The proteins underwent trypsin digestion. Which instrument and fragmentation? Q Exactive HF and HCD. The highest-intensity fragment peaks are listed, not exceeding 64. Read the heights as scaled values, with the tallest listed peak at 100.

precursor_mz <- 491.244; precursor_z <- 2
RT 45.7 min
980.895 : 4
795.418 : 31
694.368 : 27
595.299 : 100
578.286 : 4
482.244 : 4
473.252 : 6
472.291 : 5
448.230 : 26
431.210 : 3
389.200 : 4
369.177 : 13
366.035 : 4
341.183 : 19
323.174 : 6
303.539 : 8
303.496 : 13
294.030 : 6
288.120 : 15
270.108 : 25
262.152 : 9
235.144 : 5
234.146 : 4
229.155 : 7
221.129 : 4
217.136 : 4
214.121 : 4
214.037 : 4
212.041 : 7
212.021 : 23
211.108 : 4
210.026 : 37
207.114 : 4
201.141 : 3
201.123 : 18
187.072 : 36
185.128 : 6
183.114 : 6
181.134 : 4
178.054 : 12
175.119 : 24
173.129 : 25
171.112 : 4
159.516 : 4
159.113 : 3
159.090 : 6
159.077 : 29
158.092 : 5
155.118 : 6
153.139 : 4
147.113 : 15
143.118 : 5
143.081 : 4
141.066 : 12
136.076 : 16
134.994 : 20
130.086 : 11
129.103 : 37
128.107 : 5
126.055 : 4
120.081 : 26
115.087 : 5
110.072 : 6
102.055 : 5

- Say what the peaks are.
  175.12,y1
262.15,y2
448.23,y3
595.30,y4
694.37,y5
795.42,y6
187.07,b2
288.12,b3
158.09,y1-NH3
270.11,b3-H2O
369.18,b4-H2O
159.08,a2
173.13,int(TV-CO)
183.11,int(TV-H2O)
201.12,int(TV)
102.06,imm(E)
120.08,imm(F)
159.09,imm(W)

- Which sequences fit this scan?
  GETVFWSR - 99%

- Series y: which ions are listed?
  y1, y2, y3, y4, y5 and y6.

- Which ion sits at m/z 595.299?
  The annotation at m/z 595.299 is y4, which stands for the last 4 residues (FWSR), charge 1+.

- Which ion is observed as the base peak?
  The peak at m/z 595.299 belongs to y4, i.e. the last 4 residues (FWSR), charge 1+.

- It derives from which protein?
  Histidine biosynthesis bifunctional protein HisIE (hisIE, A0ABT6TPQ2, Cohnella hashimotonis), residues 47 to 54.